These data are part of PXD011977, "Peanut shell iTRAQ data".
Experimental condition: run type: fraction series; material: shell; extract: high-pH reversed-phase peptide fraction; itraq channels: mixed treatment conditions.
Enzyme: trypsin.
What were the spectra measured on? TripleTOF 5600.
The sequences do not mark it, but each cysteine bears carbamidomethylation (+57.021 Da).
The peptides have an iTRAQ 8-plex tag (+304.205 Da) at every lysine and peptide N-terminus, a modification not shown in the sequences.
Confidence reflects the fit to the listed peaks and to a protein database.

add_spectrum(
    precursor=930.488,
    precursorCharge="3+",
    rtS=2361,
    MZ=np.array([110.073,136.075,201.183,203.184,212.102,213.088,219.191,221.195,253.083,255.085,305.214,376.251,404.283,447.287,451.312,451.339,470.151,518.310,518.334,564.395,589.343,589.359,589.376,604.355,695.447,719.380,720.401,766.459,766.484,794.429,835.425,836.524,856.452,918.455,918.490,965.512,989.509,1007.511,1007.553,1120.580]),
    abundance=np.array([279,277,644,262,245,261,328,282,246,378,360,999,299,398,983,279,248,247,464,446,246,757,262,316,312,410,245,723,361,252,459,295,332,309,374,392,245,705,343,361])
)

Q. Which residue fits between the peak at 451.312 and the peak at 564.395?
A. The gap amounts to 113.083; the matching residue is leucine or isoleucine (L/I) at residue mass 113.084.

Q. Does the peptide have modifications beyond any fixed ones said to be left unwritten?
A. Negative.

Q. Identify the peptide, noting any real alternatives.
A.
1. AAAAMDTAIQEDDSETVAMIK 99%

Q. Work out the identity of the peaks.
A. cleaved tag = 305.214, b1 = 376.251, b2 = 447.287, y1 = 451.312, b3 = 518.334, y2 = 564.395, b4 = 589.359, y3 = 695.447, b5 = 720.401, y4 = 766.484, b6 = 835.425, b7-18 = 918.455, b8-18 = 989.509, b8 = 1007.511, b9 = 1120.580

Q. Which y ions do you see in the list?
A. y1, y2, y3 and y4.

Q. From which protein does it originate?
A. NifU-like protein 4 (Ahy_B09g099534, A0A444XU50), residues 169 to 189 (other genes whose proteins hold it: 1).

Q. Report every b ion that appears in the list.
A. b1, b2, b3, b4, b5, b6, b8 and b9.

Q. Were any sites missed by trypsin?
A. Zero missed sites.